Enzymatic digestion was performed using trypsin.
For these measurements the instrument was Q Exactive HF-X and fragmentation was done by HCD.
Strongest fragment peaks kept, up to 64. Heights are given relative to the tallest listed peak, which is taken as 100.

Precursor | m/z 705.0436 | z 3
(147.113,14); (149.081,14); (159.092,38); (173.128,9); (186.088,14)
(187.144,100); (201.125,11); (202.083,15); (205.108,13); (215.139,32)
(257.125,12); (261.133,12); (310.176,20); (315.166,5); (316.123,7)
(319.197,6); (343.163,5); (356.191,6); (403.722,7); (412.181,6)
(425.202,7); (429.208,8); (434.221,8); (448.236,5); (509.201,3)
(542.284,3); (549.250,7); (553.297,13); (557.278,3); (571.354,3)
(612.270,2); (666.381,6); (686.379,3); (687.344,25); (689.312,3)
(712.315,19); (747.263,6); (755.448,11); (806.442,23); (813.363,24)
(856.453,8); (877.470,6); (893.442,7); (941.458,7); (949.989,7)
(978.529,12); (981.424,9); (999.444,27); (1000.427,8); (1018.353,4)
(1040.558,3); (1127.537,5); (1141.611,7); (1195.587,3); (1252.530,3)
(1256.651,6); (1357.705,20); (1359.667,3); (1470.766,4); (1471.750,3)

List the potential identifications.
TIINSNITDTNFLIKDYK
Chance of being right: 0.99

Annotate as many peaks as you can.
- 147.113: y1+
- 187.144: a2+
- 215.139: b2+
- 310.176: y2+
- 315.166: int INS
- 316.123: int NSN
- 425.202: y3+
- 429.208: int INSN
- 553.297: y4+
- 666.381: y5+
- 893.442: y15++
- 949.989: y16++
- 1040.558: y8+
- 1141.611: y9+
- 1256.651: y10+
- 1357.705: y11+
- 1470.766: y12+

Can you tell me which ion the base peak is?
Ion a2+ is the peak at m/z 187.144: the first 2 residues (TI), charge 1+, minus CO.

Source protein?
Uncharacterized protein (PF3D7_1013300, Q8IJR2), residues 549 to 566.